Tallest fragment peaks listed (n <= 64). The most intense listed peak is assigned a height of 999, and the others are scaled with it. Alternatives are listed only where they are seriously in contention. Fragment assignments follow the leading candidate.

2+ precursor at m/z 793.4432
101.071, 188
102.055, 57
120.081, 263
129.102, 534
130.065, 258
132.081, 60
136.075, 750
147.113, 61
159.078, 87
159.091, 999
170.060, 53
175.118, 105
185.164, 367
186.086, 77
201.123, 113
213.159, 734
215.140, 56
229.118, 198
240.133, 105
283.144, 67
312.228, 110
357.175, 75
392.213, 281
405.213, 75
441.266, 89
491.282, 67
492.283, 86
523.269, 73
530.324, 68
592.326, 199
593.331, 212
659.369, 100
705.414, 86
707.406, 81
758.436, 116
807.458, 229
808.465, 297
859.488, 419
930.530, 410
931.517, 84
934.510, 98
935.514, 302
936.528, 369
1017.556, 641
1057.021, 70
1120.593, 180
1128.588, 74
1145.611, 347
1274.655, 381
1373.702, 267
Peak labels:
m/z 175.118: y1
m/z 530.324: y4
m/z 659.369: y5
m/z 758.436: y6
m/z 859.488: y7
m/z 930.530: y8
m/z 1017.556: y9
m/z 1145.611: y10
m/z 1274.655: y11
m/z 1373.702: y12
m/z 213.159: b2
m/z 312.228: b3
m/z 441.266: b4
m/z 1128.588: y10-NH3
m/z 185.164: a2
m/z 357.175: VEQ internal
m/z 101.071: Imm-Q
m/z 102.055: Imm-E
Peptide matches:
  LVVEQSATVEEIIR: 0.99
Bonds covered: 10 of 13
Order not fixed by the main ion series: L1-V2, E11-I13

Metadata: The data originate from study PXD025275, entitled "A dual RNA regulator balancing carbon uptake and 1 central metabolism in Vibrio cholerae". Biological source: Vibrio cholerae O1 biovar El Tor str. N16961. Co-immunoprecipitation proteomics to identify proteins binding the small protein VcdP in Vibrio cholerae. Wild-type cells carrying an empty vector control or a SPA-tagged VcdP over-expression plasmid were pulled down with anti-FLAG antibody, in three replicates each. Recorded for this sample: material: cell lysate immunoprecipitate; genotype: wild type with empty vector control; treatment: anti-FLAG pull-down; medium: LB; time: mid-log phase. Cleavage enzyme: trypsin. Instrument used: Q Exactive Plus. Fragmentation used: HCD.